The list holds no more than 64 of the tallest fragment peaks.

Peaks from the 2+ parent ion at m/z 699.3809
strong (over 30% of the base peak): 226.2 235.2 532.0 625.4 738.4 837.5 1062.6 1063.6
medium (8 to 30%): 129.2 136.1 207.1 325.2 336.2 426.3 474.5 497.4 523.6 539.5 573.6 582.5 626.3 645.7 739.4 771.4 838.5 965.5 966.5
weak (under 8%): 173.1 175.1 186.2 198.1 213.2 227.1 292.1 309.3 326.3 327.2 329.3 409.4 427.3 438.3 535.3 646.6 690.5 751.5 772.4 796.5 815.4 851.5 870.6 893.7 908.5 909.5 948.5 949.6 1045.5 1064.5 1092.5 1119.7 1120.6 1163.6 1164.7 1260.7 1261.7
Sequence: YATPQVIQAPGPR, probability 0.99
Chemical formula: C63H100N18O18
Calculated mass: 1396.7463 Da
Precursor mass error: +0.7 ppm
Bonds covered: 10 of 12
From protein: Activated CDC42 kinase 1 (TNK2, Q07912)
Taxon: Homo sapiens
Observed mass: 1396.747 Da
What each peak is: 175.1 [y1] | 207.1 [a2] | 235.2 [b2] | 329.3 [y3] | 336.2 [b3] | 426.3 [y4] | 427.3 [y4 isotope] | 497.4 [y5] | 532.0 [y10^2+] | 573.6 [y11-18^2+] | 582.5 [y11^2+] | 625.4 [y6] | 626.3 [y6 isotope] | 690.5 [p-18^2+] | 738.4 [y7] | 739.4 [y7 isotope] | 837.5 [y8] | 838.5 [y8 isotope] | 948.5 [y9-17] | 949.6 [y9-17 isotope] | 965.5 [y9] | 966.5 [y9 isotope] | 1062.6 [y10] | 1063.6 [y10 isotope] | 1163.6 [y11] | 1164.7 [y11 isotope]

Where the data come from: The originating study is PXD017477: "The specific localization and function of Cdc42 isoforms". Species of origin: Homo sapiens. Recorded for this sample: strain: HEK; material: cell lysate; extract: GFP-Trap immunoprecipitation, on-bead trypsin/LysC digest; time: 2 days after transfection. Enzyme: trypsin. MS instrument: Orbitrap Fusion | fragmentation: HCD. The fragment scans are low resolution (about ±0.5 m/z).